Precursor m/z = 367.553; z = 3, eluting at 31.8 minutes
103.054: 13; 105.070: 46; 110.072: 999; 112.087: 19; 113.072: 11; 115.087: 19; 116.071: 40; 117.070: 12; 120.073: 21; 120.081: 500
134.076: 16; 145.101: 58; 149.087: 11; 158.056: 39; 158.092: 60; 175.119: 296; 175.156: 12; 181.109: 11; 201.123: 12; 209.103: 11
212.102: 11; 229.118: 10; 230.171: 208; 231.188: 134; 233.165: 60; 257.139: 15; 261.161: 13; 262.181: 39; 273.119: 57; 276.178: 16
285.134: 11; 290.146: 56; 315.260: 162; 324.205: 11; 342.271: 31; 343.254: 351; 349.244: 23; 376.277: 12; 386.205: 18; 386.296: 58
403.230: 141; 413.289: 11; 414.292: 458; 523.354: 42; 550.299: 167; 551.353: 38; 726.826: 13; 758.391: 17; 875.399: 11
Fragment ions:
y1 +R 175.119
y2 +D 290.146
y3 +L 403.230
y4 +F 550.299
y6 +AH 758.391
b1 +[+229.1629]-I 343.254
b2 +A 414.292
b3 +H 551.353
b3²⁺ 276.178
y1-NH3 158.092
y2-NH3 273.119
y3-NH3 386.205
a1 315.260
a2 386.296
a3 523.354
internal AH-CO 181.109
internal LD-CO 201.123
internal AH 209.103
internal LD 229.118
internal FL-CO 233.165
internal HF-CO 257.139
internal FL 261.161
internal HF 285.134
imm H 110.072
imm R-NH3 112.087
imm F 120.081
cleaved tag 230.171
ID: [+229.1629]-IAHFLDR
Assignment confidence: high, 99%
Next best: nothing close
Molecular formula: C48[13C]4H82N13[15N]O12
Monoisotopic mass: 1099.6341 Da
Intensity explained: 86%
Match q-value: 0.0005
Observed mass: 1099.637 Da

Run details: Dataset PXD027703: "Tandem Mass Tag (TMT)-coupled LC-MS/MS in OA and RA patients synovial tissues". The sample was taken from Homo sapiens. The protease used was trypsin. The fragmentation method was HCD, and the measurements were made on Q Exactive.